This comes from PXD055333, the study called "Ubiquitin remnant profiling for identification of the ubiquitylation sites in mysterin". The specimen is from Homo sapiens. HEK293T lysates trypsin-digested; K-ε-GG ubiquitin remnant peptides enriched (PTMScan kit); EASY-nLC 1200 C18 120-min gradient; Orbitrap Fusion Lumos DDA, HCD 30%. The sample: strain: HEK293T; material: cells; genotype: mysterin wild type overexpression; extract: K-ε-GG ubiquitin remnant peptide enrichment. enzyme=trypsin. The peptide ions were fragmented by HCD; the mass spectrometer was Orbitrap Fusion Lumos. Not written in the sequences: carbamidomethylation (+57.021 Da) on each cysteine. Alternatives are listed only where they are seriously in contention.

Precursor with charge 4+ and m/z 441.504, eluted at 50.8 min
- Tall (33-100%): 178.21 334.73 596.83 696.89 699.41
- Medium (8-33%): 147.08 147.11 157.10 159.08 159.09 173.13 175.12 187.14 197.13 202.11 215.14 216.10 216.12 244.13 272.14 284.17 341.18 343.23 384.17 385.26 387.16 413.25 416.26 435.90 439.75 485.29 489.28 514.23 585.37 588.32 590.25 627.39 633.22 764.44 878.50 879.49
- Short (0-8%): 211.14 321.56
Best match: LTGVSISQVNHK[GG]PLR [high, 99%]
Mods: a diglycine remnant of ubiquitin on K12
Bonds covered: 9 of 14
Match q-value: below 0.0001
Taxon: Homo sapiens
Precursor neutral mass: 1761.987 Da
Order taken from the database: L1-T2, G3-V4, S5-I6, S7-Q8, P13-L14
Peaks accounted for: 175.12: y1+ | 385.26: y3+ | 627.39: y4+ | 764.44: y5+ | 878.50: y6+ | 439.75: y6++ | 489.28: y7++ | 596.83: y9++ | 696.89: y11++ | 215.14: b2+ | 588.32: y9-NH3++ | 197.13: b2-H2O+ | 187.14: a2+ | 244.13: GVS internal